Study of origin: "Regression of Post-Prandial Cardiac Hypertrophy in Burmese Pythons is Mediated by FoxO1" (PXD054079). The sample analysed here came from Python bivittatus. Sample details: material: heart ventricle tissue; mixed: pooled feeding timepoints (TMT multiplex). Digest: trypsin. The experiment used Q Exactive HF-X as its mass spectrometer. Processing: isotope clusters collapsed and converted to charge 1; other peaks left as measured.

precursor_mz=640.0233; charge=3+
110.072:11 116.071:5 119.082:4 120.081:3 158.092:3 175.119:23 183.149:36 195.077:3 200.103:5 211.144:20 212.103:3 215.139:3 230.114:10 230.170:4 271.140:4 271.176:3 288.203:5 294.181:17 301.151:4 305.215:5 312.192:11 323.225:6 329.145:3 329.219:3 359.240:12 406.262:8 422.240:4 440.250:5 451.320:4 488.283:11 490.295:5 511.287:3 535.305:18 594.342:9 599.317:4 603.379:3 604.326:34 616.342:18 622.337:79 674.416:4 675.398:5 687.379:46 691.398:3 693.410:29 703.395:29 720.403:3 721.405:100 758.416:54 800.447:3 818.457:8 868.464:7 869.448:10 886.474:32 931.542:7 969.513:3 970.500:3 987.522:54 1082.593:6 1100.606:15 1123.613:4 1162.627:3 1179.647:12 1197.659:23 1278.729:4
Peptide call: [+304.2071]-TESVPLTQAAQEALR 99%
Mods: a TMTpro tag on the N-terminus
Chemical formula: C76[13C]7H141N21[15N]2O28
Theoretical neutral mass: 1917.0492 Da
Precursor error: -0.6 ppm
Intensity explained: 91%
Bond coverage: 14 of 14
Protein's organism: Python bivittatus
Stretches of unproven order: none
Fragment assignments: {"158.092": "y1-NH3", "175.119": "y1", "183.149": "int. PL-CO", "200.103": "int. QA", "211.144": "int. PL", "212.103": "int. TQ-H2O", "215.139": "int. LT", "230.114": "int. TQ", "271.140": "int. QAA", "271.176": "y2-NH3", "288.203": "y2", "294.181": "int. PLT-H2O", "301.151": "int. TQA", "305.215": "cleaved tag", "312.192": "int. PLT", "329.145": "int. AQE", "359.240": "y3", "406.262": "b1", "440.250": "int. PLTQ", "488.283": "y4", "511.287": "int. PLTQA", "535.305": "b2", "594.342": "a3", "599.317": "y5-NH3", "604.326": "b3-H2O", "616.342": "y5", "622.337": "b3", "687.379": "y6", "693.410": "a4", "703.395": "b4-H2O", "721.405": "b4", "758.416": "y7", "800.447": "b5-H2O", "818.457": "b5", "868.464": "y8-H2O", "869.448": "y8-NH3", "886.474": "y8", "931.542": "b6", "969.513": "y9-H2O", "970.500": "y9-NH3", "987.522": "y9", "1082.593": "y10-H2O", "1100.606": "y10", "1179.647": "y11-H2O", "1197.659": "y11"}